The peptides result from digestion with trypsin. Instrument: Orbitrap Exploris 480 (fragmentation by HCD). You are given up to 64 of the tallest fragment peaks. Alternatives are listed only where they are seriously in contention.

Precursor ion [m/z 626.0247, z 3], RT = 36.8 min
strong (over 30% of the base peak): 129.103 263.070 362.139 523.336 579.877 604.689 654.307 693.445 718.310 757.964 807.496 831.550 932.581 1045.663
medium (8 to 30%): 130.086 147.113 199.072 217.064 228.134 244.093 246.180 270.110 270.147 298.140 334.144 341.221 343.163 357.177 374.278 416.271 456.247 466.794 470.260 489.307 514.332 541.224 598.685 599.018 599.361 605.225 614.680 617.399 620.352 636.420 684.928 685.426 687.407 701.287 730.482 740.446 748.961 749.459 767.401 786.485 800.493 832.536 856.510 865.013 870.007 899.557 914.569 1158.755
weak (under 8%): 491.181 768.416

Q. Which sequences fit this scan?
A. M(ox)DVENLIITTLKDKVK
Posterior probability: 99%

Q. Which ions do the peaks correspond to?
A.
  147.113 y1
  246.180 y2
  374.278 y3
  489.307 y4
  617.399 y5
  730.482 y6
  416.271 y7 2+
  932.581 y8
  466.794 y8 2+
  1045.663 y9
  523.336 y9 2+
  1158.755 y10
  579.877 y10 2+
  636.420 y11 2+
  693.445 y12 2+
  757.964 y13 2+
  807.496 y14 2+
  865.013 y15 2+
  263.070 b2
  362.139 b3
  491.181 b4
  605.225 b5
  718.310 b6
  129.103 y1-H2O
  130.086 y1-NH3
  914.569 y8-H2O
  514.332 y9-H2O 2+
  684.928 y12-NH3 2+
  748.961 y13-H2O 2+
  199.072 b2-CH4SO
  298.140 b3-CH4SO
  541.224 b5-CH4SO
  654.307 b6-CH4SO
  701.287 b6-NH3
  334.144 a3
  604.689 precursor-CH4SO 3+
  620.352 precursor-NH3 3+
  228.134 internal NL
  244.093 internal EN
  341.221 internal NLI
  343.163 internal VEN
  357.177 internal ENL
  456.247 internal VENL
  470.260 internal ENLI
  685.426 y12-NH3 2+ iso1
  749.459 y13-H2O 2+ iso1

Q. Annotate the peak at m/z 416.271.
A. The ion y7 2+ gives the peak at m/z 416.271; it corresponds to the last 7 residues (TLKDKVK), charge 2+.

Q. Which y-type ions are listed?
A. y1, y2, y3, y4, y5, y6, y7, y8, y9, y10, y11, y12, y13, y14 and y15.

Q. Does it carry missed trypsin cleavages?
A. The count is 2, after K12 and K14.